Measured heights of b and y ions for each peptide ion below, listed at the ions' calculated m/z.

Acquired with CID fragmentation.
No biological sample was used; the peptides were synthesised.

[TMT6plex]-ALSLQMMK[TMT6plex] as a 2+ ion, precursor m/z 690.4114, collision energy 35
picco 301.21 int. 62 <b1>
picco 376.28 int. 58 <y1>
picco 414.29 int. 50 <b2>
picco 483.77 int. 11 <y6++>
picco 501.32 int. 54 <b3>
picco 507.32 int. 61 <y2>
picco 614.41 int. 33 <b4>
picco 638.36 int. 71 <y3>
picco 742.47 int. 80 <b5>
picco 766.42 int. 67 <y4>
picco 873.51 int. 57 <b6>
picco 879.50 int. 53 <y5>
picco 966.53 int. 100 <y6>
picco 1004.55 int. 34 <b7>
picco 1079.62 int. 58 <y7>

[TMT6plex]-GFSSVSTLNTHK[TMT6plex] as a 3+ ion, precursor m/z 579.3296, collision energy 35
picco 257.17 int. 30 <y2++>
picco 287.19 int. 2 <b1>
picco 307.69 int. 20 <y3++>
picco 364.72 int. 14 <y4++>
picco 376.28 int. 100 <y1>
picco 421.26 int. 15 <y5++>
picco 434.26 int. 7 <b2>
picco 471.78 int. 14 <y6++>
picco 513.33 int. 96 <y2>
picco 515.30 int. 25 <y7++>
picco 521.29 int. 8 <b3>
picco 564.83 int. 23 <y8++>
picco 608.32 int. 27 <b4>
picco 614.38 int. 52 <y3>
picco 651.86 int. 5 <y10++>
picco 680.86 int. 23 <b11++>
picco 707.39 int. 42 <b5>
picco 725.40 int. 5 <y11++>
picco 728.43 int. 62 <y4>
picco 794.42 int. 21 <b6>
picco 841.51 int. 8 <y5>
picco 895.47 int. 34 <b7>
picco 942.56 int. 2 <y6>
picco 1008.56 int. 25 <b8>
picco 1029.59 int. 2 <y7>
picco 1122.60 int. 17 <b9>
picco 1223.65 int. 12 <b10>

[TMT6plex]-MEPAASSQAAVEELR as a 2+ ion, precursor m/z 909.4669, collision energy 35
picco 288.20 int. 7 <y2>
picco 361.21 int. 15 <b1>
picco 417.25 int. 5 <y3>
picco 458.25 int. 2 <y8++>
picco 490.25 int. 54 <b2>
picco 501.76 int. 1 <y9++>
picco 546.29 int. 4 <y4>
picco 587.31 int. 5 <b3>
picco 645.36 int. 4 <y5>
picco 658.34 int. 11 <b4>
picco 716.39 int. 6 <y6>
picco 729.38 int. 14 <b5>
picco 787.43 int. 7 <y7>
picco 816.41 int. 7 <b6>
picco 915.49 int. 2 <y8>
picco 1002.52 int. 8 <y9>
picco 1031.50 int. 6 <b8>
picco 1089.55 int. 15 <y10>
picco 1102.54 int. 7 <b9>
picco 1160.59 int. 10 <y11>
picco 1173.58 int. 10 <b10>
picco 1231.63 int. 5 <y12>
picco 1272.65 int. 9 <b11>
picco 1328.68 int. 100 <y13>
picco 1401.69 int. 9 <b12>
picco 1457.72 int. 17 <y14>
picco 1530.73 int. 14 <b13>
picco 1643.81 int. 7 <b14>

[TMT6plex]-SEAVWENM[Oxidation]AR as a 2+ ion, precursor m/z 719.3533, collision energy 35
picco 446.24 int. 33 <b2>
picco 507.23 int. 33 <y4>
picco 517.28 int. 33 <b3>
picco 616.35 int. 67 <b4>
picco 931.47 int. 100 <b6>
picco 992.46 int. 33 <y8>

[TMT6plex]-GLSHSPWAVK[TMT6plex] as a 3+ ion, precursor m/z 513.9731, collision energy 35
picco 312.69 int. 5 <b4++>
picco 356.20 int. 20 <b5++>
picco 366.73 int. 2 <y4++>
picco 376.28 int. 24 <y1>
picco 404.73 int. 3 <b6++>
picco 415.26 int. 100 <y5++>
picco 458.78 int. 16 <y6++>
picco 475.34 int. 35 <y2>
picco 487.31 int. 2 <b3>
picco 497.77 int. 21 <b7++>
picco 533.29 int. 30 <b8++>
picco 546.38 int. 31 <y3>
picco 582.82 int. 13 <b9++>
picco 624.37 int. 18 <b4>
picco 711.40 int. 60 <b5>
picco 732.46 int. 8 <y4>
picco 829.51 int. 12 <y5>

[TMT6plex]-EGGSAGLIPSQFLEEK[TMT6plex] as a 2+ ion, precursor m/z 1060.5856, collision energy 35
picco 359.21 int. 3 <b1>
picco 376.28 int. 5 <y1>
picco 416.23 int. 2 <b2>
picco 473.26 int. 3 <b3>
picco 505.32 int. 8 <y2>
picco 560.29 int. 6 <b4>
picco 603.83 int. 3 <y8++>
picco 631.32 int. 7 <b5>
picco 634.36 int. 6 <y3>
picco 688.35 int. 22 <b6>
picco 747.45 int. 5 <y4>
picco 801.43 int. 54 <b7>
picco 894.51 int. 7 <y5>
picco 914.51 int. 65 <b8>
picco 1022.57 int. 3 <y6>
picco 1098.60 int. 1 <b10>
picco 1109.60 int. 4 <y7>
picco 1206.66 int. 100 <y8>
picco 1226.66 int. 3 <b11>
picco 1319.74 int. 14 <y9>
picco 1373.73 int. 2 <b12>
picco 1432.82 int. 3 <y10>
picco 1486.81 int. 3 <b13>
picco 1489.85 int. 7 <y11>
picco 1560.88 int. 3 <y12>
picco 1615.85 int. 3 <b14>
picco 1647.92 int. 1 <y13>
picco 1744.90 int. 4 <b15>
picco 1761.96 int. 3 <y15>

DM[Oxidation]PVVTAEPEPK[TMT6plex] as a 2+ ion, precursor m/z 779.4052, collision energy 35
picco 263.07 int. 2 <b2>
picco 376.28 int. 3 <y1>
picco 459.19 int. 10 <b4>
picco 473.33 int. 13 <y2>
picco 558.26 int. 22 <b5>
picco 602.37 int. 1 <y3>
picco 648.37 int. 50 <y10++>
picco 659.31 int. 8 <b6>
picco 699.42 int. 100 <y4>
picco 721.89 int. 2 <y11++>
picco 730.34 int. 19 <b7>
picco 828.47 int. 37 <y5>
picco 859.39 int. 62 <b8>
picco 899.50 int. 16 <y6>
picco 956.44 int. 2 <b9>
picco 1000.55 int. 49 <y7>
picco 1085.48 int. 7 <b10>
picco 1099.62 int. 18 <y8>
picco 1295.74 int. 3 <y10>

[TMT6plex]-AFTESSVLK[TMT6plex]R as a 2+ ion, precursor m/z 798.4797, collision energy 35
picco 301.21 int. 49 <b1>
picco 448.28 int. 43 <b2>
picco 459.80 int. 20 <y6++>
picco 524.32 int. 4 <y7++>
picco 532.38 int. 18 <y2>
picco 549.32 int. 27 <b3>
picco 574.85 int. 6 <y8++>
picco 645.46 int. 24 <y3>
picco 648.38 int. 20 <y9++>
picco 678.37 int. 90 <b4>
picco 711.42 int. 71 <b9++>
picco 744.53 int. 24 <y4>
picco 765.40 int. 24 <b5>
picco 831.56 int. 20 <y5>
picco 852.43 int. 16 <b6>
picco 918.59 int. 100 <y6>
picco 951.50 int. 20 <b7>
picco 1047.64 int. 31 <y7>
picco 1064.58 int. 27 <b8>
picco 1148.68 int. 63 <y8>
picco 1295.75 int. 65 <y9>
picco 1421.84 int. 73 <b9>

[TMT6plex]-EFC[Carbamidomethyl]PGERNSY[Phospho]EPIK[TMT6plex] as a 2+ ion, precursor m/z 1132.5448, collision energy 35
picco 359.21 int. 16 <b1>
picco 376.28 int. 62 <y1>
picco 489.36 int. 8 <y2>
picco 506.28 int. 12 <b2>
picco 553.27 int. 4 <b7++>
picco 580.28 int. 1 <y7++>
picco 586.41 int. 100 <y3>
picco 653.81 int. 3 <b9++>
picco 658.33 int. 5 <y8++>
picco 666.31 int. 37 <b3>
picco 715.46 int. 14 <y4>
picco 722.86 int. 4 <y9++>
picco 763.36 int. 5 <b4>
picco 775.32 int. 4 <b10++>
picco 799.89 int. 19 <y11++>
picco 820.39 int. 6 <b5>
picco 839.84 int. 14 <b11++>
picco 888.37 int. 7 <b12++>
picco 944.91 int. 25 <b13++>
picco 949.43 int. 40 <b6>
picco 953.44 int. 49 <y13++>
picco 958.48 int. 18 <y5>
picco 1045.52 int. 37 <y6>
picco 1105.53 int. 34 <b7>
picco 1159.56 int. 9 <y7>
picco 1219.57 int. 15 <b8>
picco 1306.60 int. 10 <b9>
picco 1315.66 int. 30 <y8>
picco 1444.70 int. 3 <y9>
picco 1501.72 int. 11 <y10>
picco 1549.63 int. 8 <b10>
picco 1598.78 int. 53 <y11>
picco 1678.68 int. 74 <b11>
picco 1758.81 int. 3 <y12>
picco 1775.73 int. 3 <b12>
picco 1888.81 int. 28 <b13>
picco 1905.88 int. 5 <y13>

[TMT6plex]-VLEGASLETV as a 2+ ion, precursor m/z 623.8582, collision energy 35
picco 219.13 int. 32 <y2>
picco 329.24 int. 9 <b1>
picco 348.18 int. 14 <y3>
picco 442.32 int. 14 <b2>
picco 461.26 int. 5 <y4>
picco 548.29 int. 23 <y5>
picco 571.37 int. 18 <b3>
picco 676.35 int. 9 <y7>
picco 699.42 int. 32 <b5>
picco 786.46 int. 23 <b6>
picco 805.39 int. 9 <y8>
picco 899.54 int. 41 <b7>
picco 918.48 int. 9 <y9>
picco 1028.58 int. 100 <b8>

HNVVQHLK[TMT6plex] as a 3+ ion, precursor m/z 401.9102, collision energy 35
picco 252.11 int. 12 <b2>
picco 313.71 int. 33 <y3++>
picco 351.18 int. 8 <b3>
picco 358.19 int. 96 <b6++>
picco 376.28 int. 100 <y1>
picco 377.74 int. 8 <y4++>
picco 414.73 int. 21 <b7++>
picco 427.28 int. 8 <y5++>
picco 450.25 int. 12 <b4>
picco 476.81 int. 38 <y6++>
picco 489.36 int. 67 <y2>
picco 533.83 int. 92 <y7++>
picco 578.30 int. 46 <b5>
picco 626.42 int. 17 <y3>
picco 715.36 int. 8 <b6>

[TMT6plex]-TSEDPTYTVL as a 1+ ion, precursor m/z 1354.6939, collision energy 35
picco 418.25 int. 1 <b2>
picco 547.29 int. 7 <b3>
picco 662.32 int. 100 <b4>
picco 693.38 int. 1 <y6>
picco 759.37 int. 1 <b5>
picco 860.42 int. 8 <b6>
picco 1023.48 int. 21 <b7>
picco 1024.48 int. 1 <y9>
picco 1124.53 int. 23 <b8>
picco 1223.60 int. 33 <b9>

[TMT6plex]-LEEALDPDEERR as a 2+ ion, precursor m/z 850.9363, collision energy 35
picco 331.22 int. 1 <y2>
picco 343.25 int. 2 <b1>
picco 460.26 int. 1 <y3>
picco 472.30 int. 4 <b2>
picco 589.31 int. 7 <y4>
picco 601.34 int. 3 <b3>
picco 672.38 int. 2 <b4>
picco 763.88 int. 2 <b11++>
picco 785.46 int. 5 <b5>
picco 801.38 int. 54 <y6>
picco 900.49 int. 100 <b6>
picco 916.41 int. 2 <y7>
picco 1112.57 int. 7 <b8>
picco 1229.58 int. 2 <y10>
picco 1241.61 int. 1 <b9>
picco 1370.65 int. 2 <b10>
picco 1526.75 int. 4 <b11>